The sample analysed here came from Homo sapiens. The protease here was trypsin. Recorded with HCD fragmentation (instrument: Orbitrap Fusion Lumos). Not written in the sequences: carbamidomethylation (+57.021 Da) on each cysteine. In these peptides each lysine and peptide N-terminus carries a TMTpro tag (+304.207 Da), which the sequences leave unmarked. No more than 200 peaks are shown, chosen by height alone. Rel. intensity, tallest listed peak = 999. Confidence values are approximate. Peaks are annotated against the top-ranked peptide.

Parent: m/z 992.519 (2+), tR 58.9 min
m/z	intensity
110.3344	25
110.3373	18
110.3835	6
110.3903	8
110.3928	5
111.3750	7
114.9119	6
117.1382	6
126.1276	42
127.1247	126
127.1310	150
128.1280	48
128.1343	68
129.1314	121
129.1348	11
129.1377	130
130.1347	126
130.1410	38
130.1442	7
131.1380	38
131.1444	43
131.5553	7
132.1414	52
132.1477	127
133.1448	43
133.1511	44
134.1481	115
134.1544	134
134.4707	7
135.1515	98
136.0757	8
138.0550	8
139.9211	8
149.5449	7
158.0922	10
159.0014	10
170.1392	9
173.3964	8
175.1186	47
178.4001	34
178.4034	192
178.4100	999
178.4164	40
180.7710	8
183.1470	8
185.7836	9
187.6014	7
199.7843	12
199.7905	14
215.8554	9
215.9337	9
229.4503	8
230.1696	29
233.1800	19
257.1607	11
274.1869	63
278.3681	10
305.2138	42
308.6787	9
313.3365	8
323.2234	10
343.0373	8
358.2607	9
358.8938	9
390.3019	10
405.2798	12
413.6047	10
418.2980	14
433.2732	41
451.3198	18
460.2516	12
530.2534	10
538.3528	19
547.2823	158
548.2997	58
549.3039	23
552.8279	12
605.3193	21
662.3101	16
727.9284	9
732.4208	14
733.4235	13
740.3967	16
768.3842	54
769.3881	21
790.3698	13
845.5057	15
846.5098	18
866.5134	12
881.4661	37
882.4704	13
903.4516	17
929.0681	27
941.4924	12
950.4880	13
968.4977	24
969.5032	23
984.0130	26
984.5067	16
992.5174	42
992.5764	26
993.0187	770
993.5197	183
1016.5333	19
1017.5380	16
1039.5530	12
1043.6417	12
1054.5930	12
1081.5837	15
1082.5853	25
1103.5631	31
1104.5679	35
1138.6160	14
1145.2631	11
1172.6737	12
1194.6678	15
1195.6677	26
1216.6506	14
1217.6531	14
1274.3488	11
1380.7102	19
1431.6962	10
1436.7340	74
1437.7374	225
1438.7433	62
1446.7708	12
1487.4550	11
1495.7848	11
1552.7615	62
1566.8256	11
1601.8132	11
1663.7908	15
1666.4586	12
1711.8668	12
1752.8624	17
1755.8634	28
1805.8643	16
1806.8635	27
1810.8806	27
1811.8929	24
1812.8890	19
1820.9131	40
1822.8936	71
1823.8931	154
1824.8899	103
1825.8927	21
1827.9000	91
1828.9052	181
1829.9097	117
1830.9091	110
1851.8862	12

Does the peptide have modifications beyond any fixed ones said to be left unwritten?
Nope.

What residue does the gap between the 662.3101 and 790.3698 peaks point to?
The spacing comes out at 128.0597. That corresponds to glutamine (Q), residue mass 128.0586.

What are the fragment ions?
175.1186 = y1 +R, 274.1869 = y2 +V, 460.2516 = y4 +GE, 547.2823 = y5 +S, 662.3101 = y6 +D, 790.3698 = y7 +Q, 903.4516 = y8 +L, 1016.5333 = y9 +L, 1103.5631 = y10 +S, 1216.6506 = y11 +L, 1436.7340 = y13 +GY, 433.2732 = b1 +Q, 548.2997 = b2 +D, 605.3193 = b3 +G, 768.3842 = b4 +Y, 881.4661 = b5 +L, 968.4977 = b6 +S, 1081.5837 = b7 +L, 1194.6678 = b8 +L, 158.0922 = y1-NH3, 257.1607 = y2-NH3, 530.2534 = y5-NH3, 950.4880 = b6-H2O, 405.2798 = a1, 984.0130 = precursor-NH3 2+, 992.5174 = precursor 2+, 136.0757 = immonium Y, 305.2138 = tag ion, 126.1276 = reporter, 127.1247 = reporter, 127.1310 = reporter, 128.1280 = reporter, 128.1343 = reporter, 129.1314 = reporter, 129.1348 = reporter, 129.1377 = reporter, 130.1347 = reporter, 130.1410 = reporter, 130.1442 = reporter, 131.1380 = reporter, 131.1444 = reporter, 132.1414 = reporter, 132.1477 = reporter, 133.1448 = reporter, 133.1511 = reporter, 134.1481 = reporter, 134.1544 = reporter, 135.1515 = reporter, 549.3039 = b2 iso1, 769.3881 = b4 iso1, 882.4704 = b5 iso1, 969.5032 = b6 iso1, 984.5067 = precursor-NH3 2+ iso1, 1017.5380 = y9 iso1, 1104.5679 = y10 iso1, 1217.6531 = y11 iso1

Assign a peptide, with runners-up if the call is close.
QDGYLSLLQDSGEVR [99%]

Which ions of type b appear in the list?
b1, b2, b3, b4, b5, b6, b7 and b8.

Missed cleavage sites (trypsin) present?
No.

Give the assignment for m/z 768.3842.
The peak at m/z 768.3842 is b4: the first 4 residues (QDGY), charge 1+.

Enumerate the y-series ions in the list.
y1, y2, y4, y5, y6, y7, y8, y9, y10, y11 and y13.